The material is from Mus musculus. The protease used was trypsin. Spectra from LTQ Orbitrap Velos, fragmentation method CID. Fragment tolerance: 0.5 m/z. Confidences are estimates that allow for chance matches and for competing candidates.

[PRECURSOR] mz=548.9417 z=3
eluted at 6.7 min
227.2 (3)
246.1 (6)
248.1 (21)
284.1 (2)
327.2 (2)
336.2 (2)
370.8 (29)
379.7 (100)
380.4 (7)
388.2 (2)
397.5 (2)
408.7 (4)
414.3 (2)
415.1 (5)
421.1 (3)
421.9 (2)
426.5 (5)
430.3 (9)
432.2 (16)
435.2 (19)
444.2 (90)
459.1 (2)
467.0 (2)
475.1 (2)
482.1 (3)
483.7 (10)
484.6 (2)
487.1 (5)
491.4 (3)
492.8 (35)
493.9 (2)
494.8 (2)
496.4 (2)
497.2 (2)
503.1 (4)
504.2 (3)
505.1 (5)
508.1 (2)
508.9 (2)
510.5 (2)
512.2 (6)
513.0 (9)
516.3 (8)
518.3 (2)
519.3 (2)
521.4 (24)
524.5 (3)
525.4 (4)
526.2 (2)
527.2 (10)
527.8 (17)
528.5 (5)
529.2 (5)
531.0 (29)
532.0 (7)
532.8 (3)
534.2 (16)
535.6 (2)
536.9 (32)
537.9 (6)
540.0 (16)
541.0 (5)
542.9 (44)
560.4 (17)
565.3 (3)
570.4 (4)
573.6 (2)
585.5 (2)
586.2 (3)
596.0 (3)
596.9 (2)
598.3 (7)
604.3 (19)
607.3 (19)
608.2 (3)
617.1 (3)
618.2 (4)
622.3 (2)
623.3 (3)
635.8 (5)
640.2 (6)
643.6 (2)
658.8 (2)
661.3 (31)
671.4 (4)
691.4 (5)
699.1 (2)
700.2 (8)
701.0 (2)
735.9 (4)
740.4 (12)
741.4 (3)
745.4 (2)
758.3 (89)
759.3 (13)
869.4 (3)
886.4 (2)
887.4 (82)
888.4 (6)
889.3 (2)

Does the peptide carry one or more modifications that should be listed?
Yes. Modification list: a TMT 6/10/11-plex tag on the N-terminus.

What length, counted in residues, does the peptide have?
A total of 14 residues.

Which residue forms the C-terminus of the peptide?
The residue is arginine (R).

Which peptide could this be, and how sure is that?
(+229.16)-ASSEGPEPTQGEAR
Certainty: 0.99

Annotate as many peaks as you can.
246.1 y_2
432.2 y_4
560.4 y_5
379.7 y_7++
521.4 y_10++
388.2 b_2
604.3 b_4
607.3 b_10++
740.4 b_6-H2O
534.2 b_9-H2O++
435.2 b_7-H2O++ or y_8-H2O++
444.2 y_8++ or b_7++
483.7 b_8-H2O++ or y_9-H2O++
492.8 y_9++ or b_8++
661.3 y_6 or b_5
758.3 y_7 or b_6
887.4 y_8 or b_7
542.9 parent-H2O+++

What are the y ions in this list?
y2, y4, y5, y7 and y10.